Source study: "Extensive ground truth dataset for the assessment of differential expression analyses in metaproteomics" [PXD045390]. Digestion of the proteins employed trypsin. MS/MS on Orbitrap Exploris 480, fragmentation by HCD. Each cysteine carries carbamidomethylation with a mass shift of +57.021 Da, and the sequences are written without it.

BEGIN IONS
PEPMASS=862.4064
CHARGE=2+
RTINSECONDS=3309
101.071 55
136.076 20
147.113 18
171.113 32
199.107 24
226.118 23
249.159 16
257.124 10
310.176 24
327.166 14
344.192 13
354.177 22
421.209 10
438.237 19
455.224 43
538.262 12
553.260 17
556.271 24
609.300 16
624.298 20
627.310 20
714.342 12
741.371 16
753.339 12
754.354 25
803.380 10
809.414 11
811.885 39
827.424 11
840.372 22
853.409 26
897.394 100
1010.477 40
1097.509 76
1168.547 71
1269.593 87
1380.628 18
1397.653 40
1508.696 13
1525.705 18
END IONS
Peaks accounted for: 147.113 -> y1 +K, 310.176 -> y2 +Y, 438.237 -> y3 +Q, 553.260 -> y4 +D, 624.298 -> y5 +A, 753.339 -> y6 +E, 840.372 -> y7 +S, 897.394 -> y8 +G, 1010.477 -> y9 +L, 1097.509 -> y10 +S, 1168.547 -> y11 +A, 1269.593 -> y12 +T, 1397.653 -> y13 +Q, 1525.705 -> y14 +Q, 811.885 -> y15++ +P, 199.107 -> b2 +TP, 327.166 -> b3 +Q, 455.224 -> b4 +Q, 556.271 -> b5 +T, 627.310 -> b6 +A, 714.342 -> b7 +S, 827.424 -> b8 +L, 421.209 -> y3-NH3, 1380.628 -> y13-NH3, 1508.696 -> y14-NH3, 754.354 -> y14-H2O++, 538.262 -> b5-H2O, 609.300 -> b6-H2O, 809.414 -> b8-H2O, 171.113 -> a2, 853.409 -> precursor-H2O++, 226.118 -> internal PQ, 257.124 -> internal QQ, 354.177 -> internal PQQ, 101.071 -> immonium Q, 136.076 -> immonium Y
Leading candidate: TPQQTASLGSEADQYK (secure, 99%)
Backbone bonds with an ion: 15 of 15
Precursor neutral mass: 1722.798 Da
Residues whose order the peaks leave open: none